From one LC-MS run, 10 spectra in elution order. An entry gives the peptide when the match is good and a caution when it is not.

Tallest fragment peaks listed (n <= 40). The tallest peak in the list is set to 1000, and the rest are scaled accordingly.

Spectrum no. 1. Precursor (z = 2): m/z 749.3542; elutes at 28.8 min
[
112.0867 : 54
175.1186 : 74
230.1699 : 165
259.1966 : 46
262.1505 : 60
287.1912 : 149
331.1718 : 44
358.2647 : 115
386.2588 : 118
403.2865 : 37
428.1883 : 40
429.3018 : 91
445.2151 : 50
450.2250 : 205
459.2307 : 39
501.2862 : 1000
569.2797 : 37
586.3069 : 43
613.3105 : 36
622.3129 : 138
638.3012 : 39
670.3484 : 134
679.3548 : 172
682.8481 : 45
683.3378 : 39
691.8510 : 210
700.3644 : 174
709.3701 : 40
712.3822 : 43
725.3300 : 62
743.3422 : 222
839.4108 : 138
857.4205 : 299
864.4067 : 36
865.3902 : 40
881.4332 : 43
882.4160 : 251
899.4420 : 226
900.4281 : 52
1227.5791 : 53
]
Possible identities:
1. (tmt)-GVDPNSRNS(ph)SR - probable
2. (tmt)-GVDPNSRNSS(ph)R - unlikely
The doubt is over which residue is modified.
Calculated monoisotopic mass: 1496.6936 Da | Protein's organism: Homo sapiens | Measured neutral mass: 1496.694 Da | Order not shown by the fragments: P4-N5, S6-S9
Peak identities (best match): 112.0867 is Imm-R-NH3, 175.1186 is y1, 230.1699 is whole tag, 259.1966 is a1, 262.1505 is y2, 287.1912 is b1, 331.1718 is y3-H3PO4, 358.2647 is a2, 386.2588 is b2, 445.2151 is y4-H3PO4, 450.2250 is y8-H3PO4 2+, 501.2862 is b3, 569.2797 is int PNSRN, 613.3105 is b10-H3PO4 2+, 700.3644 is p-H3PO4 2+, 712.3822 is b5, 899.4420 is y8-H3PO4

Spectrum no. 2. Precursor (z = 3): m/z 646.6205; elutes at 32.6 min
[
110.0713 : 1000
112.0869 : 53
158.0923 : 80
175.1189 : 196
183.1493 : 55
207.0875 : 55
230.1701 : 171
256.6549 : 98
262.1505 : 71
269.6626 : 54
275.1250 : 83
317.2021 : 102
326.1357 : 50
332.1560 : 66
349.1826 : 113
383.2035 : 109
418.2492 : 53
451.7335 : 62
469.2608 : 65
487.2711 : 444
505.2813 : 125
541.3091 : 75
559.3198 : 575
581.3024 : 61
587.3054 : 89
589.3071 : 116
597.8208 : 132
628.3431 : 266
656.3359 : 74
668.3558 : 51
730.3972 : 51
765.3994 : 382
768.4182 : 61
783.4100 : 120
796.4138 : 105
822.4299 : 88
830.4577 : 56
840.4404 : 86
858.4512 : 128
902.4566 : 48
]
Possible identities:
1. (tmt)-STS(ph)PAGQHHS(ph)PISSR - confident
Calculated monoisotopic mass: 1936.8397 Da | Protein's organism: Homo sapiens | Measured neutral mass: 1936.840 Da | Order not shown by the fragments: S3-S10, P11-I12
Peak identities: 110.0713 is Imm-H, 112.0869 is Imm-R-NH3, 158.0923 is y1-NH3, 175.1189 is y1, 230.1701 is whole tag, 262.1505 is y2, 275.1250 is int HH, 317.2021 is b1, 332.1560 is y3-NH3, 349.1826 is y3, 383.2035 is y7-H3PO4 2+, 418.2492 is b2, 451.7335 is y8-H3PO4 2+, 487.2711 is b3-H3PO4, 541.3091 is y5-H2O, 559.3198 is y5, 628.3431 is y6-H3PO4, 765.3994 is y7-H3PO4, 840.4404 is b7-H3PO4, 902.4566 is y8-H3PO4

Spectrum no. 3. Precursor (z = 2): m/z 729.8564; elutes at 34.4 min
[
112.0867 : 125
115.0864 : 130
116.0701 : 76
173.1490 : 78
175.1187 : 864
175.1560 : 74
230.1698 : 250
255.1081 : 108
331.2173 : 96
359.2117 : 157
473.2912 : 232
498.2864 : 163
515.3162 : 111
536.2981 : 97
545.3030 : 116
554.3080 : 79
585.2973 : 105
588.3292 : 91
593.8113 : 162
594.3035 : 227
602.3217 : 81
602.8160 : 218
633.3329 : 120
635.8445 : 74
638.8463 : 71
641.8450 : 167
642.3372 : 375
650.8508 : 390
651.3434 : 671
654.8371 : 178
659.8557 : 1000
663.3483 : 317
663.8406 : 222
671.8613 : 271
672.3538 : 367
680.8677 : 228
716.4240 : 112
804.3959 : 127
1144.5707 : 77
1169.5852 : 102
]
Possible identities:
1. (tmt)-ERPSS(ph)FRDR - possible
2. (tmt)-ERPS(ph)SFRDR - possible
The doubt is over which residue is modified.
Protein's organism: Homo sapiens | Measured neutral mass: 1457.698 Da
Peak identities (best match): 112.0867 is Imm-R-NH3, 175.1187 is y1, 230.1698 is whole tag, 331.2173 is a1, 359.2117 is b1, 498.2864 is b2-NH3, 515.3162 is b2, 536.2981 is b7-H3PO4 2+, 585.2973 is b7 2+, 593.8113 is b8-H3PO4 2+, 680.8677 is p-H3PO4 2+, 1169.5852 is b7

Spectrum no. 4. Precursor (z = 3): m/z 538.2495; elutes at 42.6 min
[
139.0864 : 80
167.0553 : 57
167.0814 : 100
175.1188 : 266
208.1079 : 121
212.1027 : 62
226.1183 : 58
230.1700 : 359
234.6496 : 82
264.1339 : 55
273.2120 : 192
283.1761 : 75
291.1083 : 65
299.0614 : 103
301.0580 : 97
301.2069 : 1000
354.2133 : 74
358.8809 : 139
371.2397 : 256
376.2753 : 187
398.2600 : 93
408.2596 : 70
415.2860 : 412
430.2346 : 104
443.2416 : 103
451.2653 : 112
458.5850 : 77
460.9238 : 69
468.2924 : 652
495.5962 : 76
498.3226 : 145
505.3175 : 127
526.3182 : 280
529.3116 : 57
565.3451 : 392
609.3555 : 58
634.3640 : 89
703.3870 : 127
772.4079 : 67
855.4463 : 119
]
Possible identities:
1. (tmt)-APQTSS(ph)S(ph)PPPVR - unlikely
2. (tmt)-APQT(ph)SSS(ph)PPPVR - unlikely
3. (tmt)-APQTS(ph)SS(ph)PPPVR - unlikely
The doubt is over which residue is modified.
Protein's organism: Homo sapiens | Measured neutral mass: 1611.727 Da
Peak identities (best match): 175.1188 is y1, 226.1183 is int PQ, 230.1700 is whole tag, 234.6496 is y4 2+, 273.2120 is a1, 283.1761 is y5 2+, 301.2069 is b1, 354.2133 is y3-NH3, 371.2397 is y3, 398.2600 is b2, 451.2653 is y4-NH3, 468.2924 is y4, 498.3226 is a3, 526.3182 is b3, 565.3451 is y5, 609.3555 is b4-H2O, 634.3640 is y6-H3PO4

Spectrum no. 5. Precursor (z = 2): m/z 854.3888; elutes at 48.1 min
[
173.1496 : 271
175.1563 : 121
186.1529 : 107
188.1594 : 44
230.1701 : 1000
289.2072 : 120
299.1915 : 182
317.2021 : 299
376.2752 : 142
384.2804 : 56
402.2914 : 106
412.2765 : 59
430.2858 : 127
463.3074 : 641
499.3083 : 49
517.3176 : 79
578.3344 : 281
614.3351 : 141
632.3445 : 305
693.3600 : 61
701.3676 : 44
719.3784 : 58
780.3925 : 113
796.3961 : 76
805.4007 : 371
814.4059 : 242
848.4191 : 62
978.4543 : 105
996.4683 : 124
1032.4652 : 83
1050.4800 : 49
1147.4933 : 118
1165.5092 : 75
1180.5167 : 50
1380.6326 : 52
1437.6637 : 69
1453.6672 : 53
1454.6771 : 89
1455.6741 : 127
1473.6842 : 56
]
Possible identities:
1. (tmt)-SLSDSES(ph)DDSK(tmt) - probable
2. (tmt)-SLSDS(ph)ESDDSK(tmt) - unlikely
The doubt is over which residue is modified.
Calculated monoisotopic mass: 1706.7654 Da | Protein's organism: Homo sapiens | Measured neutral mass: 1706.763 Da | Order not shown by the fragments: none
Peak identities (best match): 230.1701 is whole tag, 289.2072 is a1, 317.2021 is b1, 376.2752 is y1, 402.2914 is a2, 412.2765 is b2-H2O, 430.2858 is b2, 463.3074 is y2, 499.3083 is b3-H2O, 517.3176 is b3, 578.3344 is y3, 614.3351 is b4-H2O, 632.3445 is b4, 693.3600 is y4, 701.3676 is b5-H2O, 719.3784 is b5, 805.4007 is p-H3PO4 2+, 848.4191 is b6, 978.4543 is y7-H3PO4, 1032.4652 is b8-H3PO4, 1147.4933 is b9-H3PO4, 1180.5167 is y9-H3PO4

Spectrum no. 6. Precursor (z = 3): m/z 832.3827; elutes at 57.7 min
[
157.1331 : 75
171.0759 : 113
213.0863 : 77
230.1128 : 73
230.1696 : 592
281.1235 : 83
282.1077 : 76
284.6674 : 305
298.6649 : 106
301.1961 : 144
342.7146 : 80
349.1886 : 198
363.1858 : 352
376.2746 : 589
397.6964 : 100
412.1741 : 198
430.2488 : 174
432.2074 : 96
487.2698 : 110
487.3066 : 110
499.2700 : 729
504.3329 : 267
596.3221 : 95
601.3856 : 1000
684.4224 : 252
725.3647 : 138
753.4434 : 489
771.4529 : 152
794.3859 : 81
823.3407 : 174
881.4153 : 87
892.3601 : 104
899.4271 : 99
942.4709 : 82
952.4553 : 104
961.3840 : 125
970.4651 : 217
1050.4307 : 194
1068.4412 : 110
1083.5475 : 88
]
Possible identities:
1. (tmt)-AES(ph)PESSAIESTQST(ph)PQK(tmt) - confident
Calculated monoisotopic mass: 2494.1283 Da | Protein's organism: Homo sapiens | Measured neutral mass: 2494.126 Da | Order not shown by the fragments: A1-E2, S3-E5, S6-A8, I9-T15
Peak identities: 230.1128 is int TQ, 230.1696 is whole tag, 301.1961 is y3 2+, 342.7146 is y4-H3PO4 2+, 376.2746 is y1, 430.2488 is b2, 487.3066 is y2-NH3, 499.2700 is b3-H3PO4, 504.3329 is y2, 596.3221 is b4-H3PO4, 601.3856 is y3, 684.4224 is y4-H3PO4, 725.3647 is b5-H3PO4, 771.4529 is y5-H3PO4, 823.3407 is b5, 892.3601 is b6-H2O, 899.4271 is b7-H3PO4, 970.4651 is b8-H3PO4, 1050.4307 is b8-H2O, 1068.4412 is b8, 1083.5475 is b9-H3PO4

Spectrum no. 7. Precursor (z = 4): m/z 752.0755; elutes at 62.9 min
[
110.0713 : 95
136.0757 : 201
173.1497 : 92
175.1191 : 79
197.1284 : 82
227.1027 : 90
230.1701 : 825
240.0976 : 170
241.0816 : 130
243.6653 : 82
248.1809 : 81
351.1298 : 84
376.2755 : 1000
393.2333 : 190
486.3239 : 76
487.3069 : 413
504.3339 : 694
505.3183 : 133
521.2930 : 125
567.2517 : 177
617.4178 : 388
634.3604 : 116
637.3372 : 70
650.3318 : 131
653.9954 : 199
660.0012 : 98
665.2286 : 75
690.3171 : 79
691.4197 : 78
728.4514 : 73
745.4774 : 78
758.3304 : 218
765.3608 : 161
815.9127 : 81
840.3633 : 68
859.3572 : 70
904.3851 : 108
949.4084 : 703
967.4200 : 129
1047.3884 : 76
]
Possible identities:
1. (tmt)-YQEDS(ph)DPERS(ph)DYEEQQLQK(tmt) - possible
2. (tmt)-YQEDSDPERS(ph)DY(ph)EEQQLQK(tmt) - unlikely
3. (tmt)-YQEDS(ph)DPERSDY(ph)EEQQLQK(tmt) - unlikely
The doubt is over which residue is modified.
Protein's organism: Homo sapiens | Measured neutral mass: 3004.273 Da
Peak identities (best match): 136.0757 is Imm-Y, 227.1027 is int PE, 230.1701 is whole tag, 376.2755 is y1, 393.2333 is b1, 486.3239 is y2-H2O, 487.3069 is y2-NH3, 504.3339 is y2, 521.2930 is b2, 617.4178 is y3, 650.3318 is b3, 665.2286 is int PERS(ph)D, 728.4514 is y4-NH3, 745.4774 is y4, 765.3608 is b4, 949.4084 is b6-H3PO4, 1047.3884 is b6

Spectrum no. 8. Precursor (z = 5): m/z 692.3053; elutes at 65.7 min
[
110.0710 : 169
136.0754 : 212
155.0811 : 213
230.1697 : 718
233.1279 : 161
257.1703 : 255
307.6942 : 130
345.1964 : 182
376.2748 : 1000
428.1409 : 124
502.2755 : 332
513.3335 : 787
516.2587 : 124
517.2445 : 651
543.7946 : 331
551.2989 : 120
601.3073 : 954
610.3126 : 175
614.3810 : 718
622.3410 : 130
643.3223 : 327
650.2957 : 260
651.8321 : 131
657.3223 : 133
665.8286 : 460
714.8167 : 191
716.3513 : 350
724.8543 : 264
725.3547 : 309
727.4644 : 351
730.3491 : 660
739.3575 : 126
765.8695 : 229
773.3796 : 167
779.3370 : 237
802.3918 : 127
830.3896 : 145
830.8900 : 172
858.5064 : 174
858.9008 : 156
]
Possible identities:
1. (tmt)-DGDEK(tmt)T(ph)DEEAEGPYS(ph)DNEMLTHK(tmt) - confident
Calculated monoisotopic mass: 3456.4926 Da | Protein's organism: Homo sapiens | Measured neutral mass: 3456.490 Da | Order not shown by the fragments: G2-D3, E4-K5, T6-D7, A10-D16, N17-E18
Peak identities: 110.0710 is Imm-H, 136.0754 is Imm-Y, 155.0811 is int GP, 230.1697 is whole tag, 257.1703 is y2 2+, 307.6942 is y3 2+, 345.1964 is b1, 376.2748 is y1, 502.2755 is b5 2+, 513.3335 is y2, 517.2445 is b3, 543.7946 is b6-H3PO4 2+, 551.2989 is y7 2+, 601.3073 is b7-H3PO4 2+, 614.3810 is y3, 643.3223 is y9-H3PO4 2+, 650.2957 is b7 2+, 665.8286 is b8-H3PO4 2+, 714.8167 is b8 2+, 724.8543 is y10-H3PO4 2+, 725.3547 is y10-H3PO4 2+ isotope, 727.4644 is y4, 730.3491 is b9-H3PO4 2+, 765.8695 is b10-H3PO4 2+, 773.3796 is y11-H3PO4 2+, 779.3370 is b9 2+, 830.3896 is b11-H3PO4 2+, 830.8900 is b11-H3PO4 2+ isotope, 858.5064 is y5, 858.9008 is b12-H3PO4 2+

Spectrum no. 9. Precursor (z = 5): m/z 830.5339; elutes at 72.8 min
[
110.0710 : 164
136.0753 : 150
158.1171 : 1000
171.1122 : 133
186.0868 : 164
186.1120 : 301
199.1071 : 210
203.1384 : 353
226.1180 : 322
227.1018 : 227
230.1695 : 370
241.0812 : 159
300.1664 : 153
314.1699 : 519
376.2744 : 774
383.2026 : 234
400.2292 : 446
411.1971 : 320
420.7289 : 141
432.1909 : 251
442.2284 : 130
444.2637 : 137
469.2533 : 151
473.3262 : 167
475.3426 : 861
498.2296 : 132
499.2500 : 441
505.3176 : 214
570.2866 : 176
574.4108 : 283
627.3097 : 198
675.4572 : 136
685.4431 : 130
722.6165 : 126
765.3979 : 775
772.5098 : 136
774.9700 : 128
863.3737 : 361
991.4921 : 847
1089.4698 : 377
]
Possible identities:
1. (tmt)-VDEEDS(ph)DEES(ph)HHDEMSEQEEELEDDPTVVK(tmt) - unlikely
2. (tmt)-VDEEDS(ph)DEESHHDEMS(ph)EQEEELEDDPTVVK(tmt) - unlikely
The doubt is over which residue is modified.
Measured neutral mass: 4147.633 Da
Peak identities (best match): 110.0710 is Imm-H, 230.1695 is whole tag, 376.2744 is y1, 444.2637 is b2, 475.3426 is y2, 574.4108 is y3, 675.4572 is y4, 772.5098 is y5

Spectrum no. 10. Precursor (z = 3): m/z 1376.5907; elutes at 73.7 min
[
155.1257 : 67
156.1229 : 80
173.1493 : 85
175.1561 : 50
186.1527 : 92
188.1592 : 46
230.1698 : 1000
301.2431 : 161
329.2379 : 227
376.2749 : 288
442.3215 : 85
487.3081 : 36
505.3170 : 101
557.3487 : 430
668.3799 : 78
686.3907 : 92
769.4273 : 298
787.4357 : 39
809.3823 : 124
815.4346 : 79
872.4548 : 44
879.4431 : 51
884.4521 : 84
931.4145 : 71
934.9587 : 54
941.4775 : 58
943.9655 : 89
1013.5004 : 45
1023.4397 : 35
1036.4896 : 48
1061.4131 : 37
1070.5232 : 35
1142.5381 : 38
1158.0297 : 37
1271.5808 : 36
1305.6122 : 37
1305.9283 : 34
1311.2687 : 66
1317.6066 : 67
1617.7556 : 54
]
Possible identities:
1. (tmt)-VLDEEGS(ph)EREFDEDS(ph)DEK(tmt)EEEEDTYEK(tmt) - confident
Calculated monoisotopic mass: 4126.7437 Da | Protein's organism: Homo sapiens | Measured neutral mass: 4126.750 Da | Order not shown by the fragments: S7-D16, K18-E19
Peak identities: 230.1698 is whole tag, 301.2431 is a1, 329.2379 is b1, 376.2749 is y1, 442.3215 is b2, 487.3081 is y2-H2O, 505.3170 is y2, 557.3487 is b3, 668.3799 is y3, 686.3907 is b4, 769.4273 is y4, 787.4357 is a5, 809.3823 is b12-H3PO4 2+, 815.4346 is b5, 872.4548 is b6, 879.4431 is y10 2+, 884.4521 is y5, 931.4145 is b14-H3PO4 2+, 934.9587 is y11-H2O 2+, 941.4775 is b7-H3PO4, 943.9655 is y11 2+, 1013.5004 is y6, 1070.5232 is b8-H3PO4, 1142.5381 is y7, 1158.0297 is y15-H3PO4 2+, 1271.5808 is y8, 1617.7556 is b12-H3PO4

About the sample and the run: The specimen is from Homo sapiens. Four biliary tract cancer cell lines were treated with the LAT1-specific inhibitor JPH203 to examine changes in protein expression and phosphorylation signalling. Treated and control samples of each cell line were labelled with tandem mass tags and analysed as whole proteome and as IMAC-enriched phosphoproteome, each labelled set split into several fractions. Experimental condition: strain: KKU-055; material: biliary tract cancer cells; extract: IMAC phosphopeptide enrichment. The proteins were cleaved with trypsin. Acquisition instrument: Q Exactive.